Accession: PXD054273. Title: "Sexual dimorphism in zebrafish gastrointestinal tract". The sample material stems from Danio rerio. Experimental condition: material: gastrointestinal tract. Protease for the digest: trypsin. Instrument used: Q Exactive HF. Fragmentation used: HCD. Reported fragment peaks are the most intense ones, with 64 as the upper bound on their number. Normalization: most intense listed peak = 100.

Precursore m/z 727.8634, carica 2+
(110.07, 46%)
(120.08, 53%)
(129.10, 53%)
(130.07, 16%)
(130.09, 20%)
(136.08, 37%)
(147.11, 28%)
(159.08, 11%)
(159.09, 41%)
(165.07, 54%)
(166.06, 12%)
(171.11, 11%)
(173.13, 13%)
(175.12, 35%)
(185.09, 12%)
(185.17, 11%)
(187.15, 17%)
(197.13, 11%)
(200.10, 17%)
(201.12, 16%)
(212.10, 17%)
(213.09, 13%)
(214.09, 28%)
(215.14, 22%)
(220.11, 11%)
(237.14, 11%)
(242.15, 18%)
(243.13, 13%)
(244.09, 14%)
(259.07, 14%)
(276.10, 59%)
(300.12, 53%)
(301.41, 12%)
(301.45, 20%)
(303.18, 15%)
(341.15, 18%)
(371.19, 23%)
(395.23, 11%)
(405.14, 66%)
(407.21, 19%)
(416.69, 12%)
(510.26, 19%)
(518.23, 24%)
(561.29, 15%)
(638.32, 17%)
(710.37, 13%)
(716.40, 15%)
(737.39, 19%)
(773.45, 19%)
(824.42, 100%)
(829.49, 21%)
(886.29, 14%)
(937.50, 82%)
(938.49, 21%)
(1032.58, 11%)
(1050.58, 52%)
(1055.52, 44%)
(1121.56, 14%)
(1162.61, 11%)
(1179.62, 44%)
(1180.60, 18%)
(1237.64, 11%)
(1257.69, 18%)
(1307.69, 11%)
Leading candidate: M(ox)QELLSVQDFTK - confident
Modified residues: oxidation on M1 | Monoisotopic mass: 1453.7123 Da | Mass error: -0.0 ppm | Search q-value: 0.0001 | Measured neutral mass: 1453.712 Da
Ions assigned: [(824.42, "y7"), (937.50, "y8"), (405.14, "b3"), (276.10, "b2"), (120.08, "imm F"), (129.10, "y1-18"), (1050.58, "y9"), (1179.62, "y10"), (147.11, "y1"), (518.23, "b4"), (371.19, "int. QEL"), (215.14, "int. EL-28"), (130.09, "y1-17"), (510.26, "y4"), (737.39, "y6"), (341.15, "b3-64"), (638.32, "y5"), (212.10, "b2-64"), (201.12, "int. LS"), (259.07, "b2-17"), (244.09, "int. QD"), (243.13, "int. EL"), (173.13, "int. LS-28"), (1307.69, "y11"), (1162.61, "y10-17"), (395.23, "y3"), (1032.58, "y9-18")]